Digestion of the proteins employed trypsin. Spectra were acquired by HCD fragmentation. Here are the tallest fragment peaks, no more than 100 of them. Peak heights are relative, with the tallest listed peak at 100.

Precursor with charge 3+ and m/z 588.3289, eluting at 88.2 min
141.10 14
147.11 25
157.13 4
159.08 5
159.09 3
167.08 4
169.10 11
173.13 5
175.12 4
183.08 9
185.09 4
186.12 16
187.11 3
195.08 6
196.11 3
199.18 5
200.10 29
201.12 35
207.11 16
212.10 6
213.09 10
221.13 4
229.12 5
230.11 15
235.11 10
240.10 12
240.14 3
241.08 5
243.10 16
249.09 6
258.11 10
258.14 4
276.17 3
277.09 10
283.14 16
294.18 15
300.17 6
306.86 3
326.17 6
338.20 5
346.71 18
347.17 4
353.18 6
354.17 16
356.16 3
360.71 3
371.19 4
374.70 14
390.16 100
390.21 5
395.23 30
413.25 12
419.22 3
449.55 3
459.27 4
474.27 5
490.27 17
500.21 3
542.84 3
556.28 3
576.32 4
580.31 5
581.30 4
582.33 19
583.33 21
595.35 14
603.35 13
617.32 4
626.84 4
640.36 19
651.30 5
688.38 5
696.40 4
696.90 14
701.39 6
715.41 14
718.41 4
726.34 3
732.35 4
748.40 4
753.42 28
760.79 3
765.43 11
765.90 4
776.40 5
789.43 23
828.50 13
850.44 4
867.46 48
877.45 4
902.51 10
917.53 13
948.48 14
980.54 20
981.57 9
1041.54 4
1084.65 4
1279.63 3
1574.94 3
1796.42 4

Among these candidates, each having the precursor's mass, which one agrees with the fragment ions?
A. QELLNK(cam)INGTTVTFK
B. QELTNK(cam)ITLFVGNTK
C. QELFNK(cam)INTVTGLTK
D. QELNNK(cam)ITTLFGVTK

QELLNK(cam)INGTTVTFK, labeled A.

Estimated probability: 90%
Assigned peaks: {"y1+": 147.11, "y2+": 294.18, "y3+": 395.23, "y5+": 595.35, "y6+": 696.40, "y7+": 753.42, "y8+": 867.46, "y9+": 980.54, "y10++": 583.33, "y11++": 640.36, "y12++": 696.90, "b2+": 258.11, "b3+": 371.19, "y2-H2O+": 276.17, "y8-NH3+": 850.44, "y12-NH3++": 688.38, "b2-H2O+": 240.10, "b2-NH3+": 241.08, "b3-H2O+": 353.18, "b3-NH3+": 354.17, "b5-H2O+": 580.31, "b5-NH3+": 581.30, "b6-H2O+": 765.43, "b11-NH3++": 626.84, "a2+": 230.11, "p-H2O+++": 582.33, "internal LNK(cam)": 413.25}